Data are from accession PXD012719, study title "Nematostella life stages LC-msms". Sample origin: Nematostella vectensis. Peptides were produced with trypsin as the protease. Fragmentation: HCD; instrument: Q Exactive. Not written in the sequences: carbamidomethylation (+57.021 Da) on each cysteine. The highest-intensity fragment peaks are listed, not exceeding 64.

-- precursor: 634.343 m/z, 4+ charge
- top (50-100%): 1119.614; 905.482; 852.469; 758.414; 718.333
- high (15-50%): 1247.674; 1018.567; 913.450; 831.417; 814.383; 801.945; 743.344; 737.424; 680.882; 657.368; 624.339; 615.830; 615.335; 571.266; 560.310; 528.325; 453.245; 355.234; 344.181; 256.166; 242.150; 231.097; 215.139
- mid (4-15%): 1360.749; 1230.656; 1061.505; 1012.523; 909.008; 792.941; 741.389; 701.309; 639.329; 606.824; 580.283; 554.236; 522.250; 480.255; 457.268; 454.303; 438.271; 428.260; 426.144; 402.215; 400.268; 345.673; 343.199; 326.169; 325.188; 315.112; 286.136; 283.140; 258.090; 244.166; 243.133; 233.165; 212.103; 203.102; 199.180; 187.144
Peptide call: KQGPCFLTELIQTIFTEQRPK (confidence 99%)
Mods: only the fixed ones | Chemical formula: C114H184N30O33S | Monoisotopic mass: 2533.3363 Da | Intensity explained: 86% | Bond coverage: 15 of 20 | Protein: Vitellogenin (NEMVEDRAFT_v1g205229, A7S177) | Residues: 419-439 | Organism: Nematostella vectensis | Precursor neutral mass: 2533.343 Da
Explained peaks:
187.14	internal-LT-CO
203.10	internal-TE-CO
215.14	internal-LT
231.10	internal-TE
242.15	internal-IQ
243.13	internal-EL
244.17	y2+
258.09	internal-PC
283.14	internal-QGP
286.14	b5++
315.11	internal-GPC
325.19	internal-IQT-H2O
326.17	internal-LTE-H2O
343.20	internal-IQT
344.18	internal-LTE
355.23	internal-LIQ
400.27	y3+
453.25	y7++
457.27	internal-LTEL
522.25	b9-H2O++
528.33	y4+
554.24	b5-NH3+
560.31	y9++
571.27	b5+
615.34	y10-H2O++
615.83	y10-NH3++
624.34	y10++
657.37	y5+
680.88	y11++
701.31	b6-NH3+
718.33	b6+
737.42	y12++
741.39	y6-NH3+
758.41	y6+
792.94	y13-H2O++
801.95	y13++
814.38	b7-NH3+
831.42	b7+
852.47	y14++
905.48	y7+
909.01	y15++
1018.57	y8+
1061.51	b9+
1119.61	y9+
1230.66	y10-NH3+
1247.67	y10+
1360.75	y11+